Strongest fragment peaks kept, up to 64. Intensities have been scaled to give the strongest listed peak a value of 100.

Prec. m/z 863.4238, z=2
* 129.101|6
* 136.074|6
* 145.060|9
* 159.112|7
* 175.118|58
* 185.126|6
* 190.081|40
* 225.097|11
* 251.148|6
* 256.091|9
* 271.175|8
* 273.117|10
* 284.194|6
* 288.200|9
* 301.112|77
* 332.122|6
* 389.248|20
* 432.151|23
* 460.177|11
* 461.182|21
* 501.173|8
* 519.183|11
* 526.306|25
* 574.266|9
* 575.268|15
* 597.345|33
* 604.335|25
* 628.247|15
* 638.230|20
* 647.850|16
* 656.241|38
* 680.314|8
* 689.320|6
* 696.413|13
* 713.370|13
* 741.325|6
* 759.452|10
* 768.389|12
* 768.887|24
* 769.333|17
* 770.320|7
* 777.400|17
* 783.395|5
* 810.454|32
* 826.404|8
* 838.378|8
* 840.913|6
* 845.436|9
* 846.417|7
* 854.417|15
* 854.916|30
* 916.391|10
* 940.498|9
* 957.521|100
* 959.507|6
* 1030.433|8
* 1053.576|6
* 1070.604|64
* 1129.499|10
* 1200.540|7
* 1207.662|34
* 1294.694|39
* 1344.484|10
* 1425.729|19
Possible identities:
1. [+57.0215]-DQMSHLFNVAHTLR - 0.90
Theoretical neutral mass: 1724.8417 Da; Precursor mass error: -5.0 ppm; Bond coverage: 13 of 13; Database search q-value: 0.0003; Observed mass: 1724.833 Da; Order not fixed by the main ion series: none
What each peak is:
175.118 → y1
288.200 → y2
389.248 → y3
526.306 → y4
597.345 → y5
696.413 → y6
810.454 → y7
957.521 → y8
1070.604 → y9
1207.662 → y10
604.335 → y10++
1294.694 → y11
647.850 → y11++
1425.729 → y12
713.370 → y12++
777.400 → y13++
301.112 → b2
432.151 → b3
519.183 → b4
656.241 → b5
916.391 → b7
1030.433 → b8
1129.499 → b9
1200.540 → b10
271.175 → y2-NH3
940.498 → y8-NH3
1053.576 → y9-NH3
768.389 → y13-H2O++
768.887 → y13-NH3++
501.173 → b4-H2O
638.230 → b5-H2O
145.060 → a1
273.117 → a2
628.247 → a5
854.417 → precursor-H2O++
854.916 → precursor-NH3++
225.097 → internal-SH
251.148 → internal-HL

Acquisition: The sample under study is from Homo sapiens. Experimental condition: strain: HepG2; material: cell lysate; genotype: stable expression of FLAG-tagged CAD; treatment: pull-down with bait FLAG-CAD; extract: anti-FLAG M2 affinity purification, on-bead tryptic digest. Proteolysis was carried out with trypsin. Instrument: Q Exactive, HCD.